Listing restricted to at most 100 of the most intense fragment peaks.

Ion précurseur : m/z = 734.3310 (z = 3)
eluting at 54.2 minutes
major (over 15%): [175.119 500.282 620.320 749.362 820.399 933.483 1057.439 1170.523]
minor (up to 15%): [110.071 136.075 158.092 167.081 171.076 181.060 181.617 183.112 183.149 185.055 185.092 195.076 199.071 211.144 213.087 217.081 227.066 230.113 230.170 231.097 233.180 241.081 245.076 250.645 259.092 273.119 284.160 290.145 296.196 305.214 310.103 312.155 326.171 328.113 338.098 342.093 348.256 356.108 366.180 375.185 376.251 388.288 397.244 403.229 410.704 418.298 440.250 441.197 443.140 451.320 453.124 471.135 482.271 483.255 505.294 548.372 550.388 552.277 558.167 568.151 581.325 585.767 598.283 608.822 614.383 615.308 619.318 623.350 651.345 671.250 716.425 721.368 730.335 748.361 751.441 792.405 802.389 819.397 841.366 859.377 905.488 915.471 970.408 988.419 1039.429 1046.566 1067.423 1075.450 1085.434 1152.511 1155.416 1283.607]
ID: (tmtpro)-AEDEALLS(ph)EEDDPIDR
Posterior probability: 99%
Theoretical neutral mass: 2199.9745 Da; Cleavages seen: 15 of 15; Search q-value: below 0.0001; Source protein: Neurogenic locus notch homolog protein 2 (NOTCH2, Q04721); Taxon: Homo sapiens; Measured neutral mass: 2199.971 Da
Identified fragments:
158.092,y1-NH3
175.119,y1
183.149,PI-CO internal
185.092,DP-CO internal
211.144,PI internal
213.087,DP internal
217.081,ED-CO internal
227.066,ED-H2O internal
231.097,EE-CO internal
241.081,EE-H2O internal
245.076,ED internal
250.645,y4^2
259.092,EE internal
273.119,y2-NH3
290.145,y2
305.214,intact tag
326.171,DPI internal
328.113,DDP internal
348.256,a1
376.251,b1
403.229,y3
441.197,DDPI internal
482.271,y4-H2O
483.255,y4-NH3
500.282,y4
505.294,b2
585.767,y10-H3PO4^2
598.283,y5-NH3
615.308,y5
620.320,b3
721.368,a4
730.335,y6
749.362,b4
792.405,a5
802.389,b5-H2O
820.399,b5
841.366,y7-H2O
859.377,y7
905.488,a6
915.471,b6-H2O
933.483,b6
970.408,y8-H2O
988.419,y8
1046.566,b7
1057.439,y9-H3PO4
1155.416,y9
1170.523,y10-H3PO4
1283.607,y11-H3PO4

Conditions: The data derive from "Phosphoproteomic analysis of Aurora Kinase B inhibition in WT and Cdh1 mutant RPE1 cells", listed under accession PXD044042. Sample organism: Homo sapiens. Sample details: strain: RPE1; material: cells; tmt mix: wild type and Cdh1 mutant, barasertib and untreated. Protein cleavage by trypsin. Recorded with HCD fragmentation (instrument: Orbitrap Eclipse).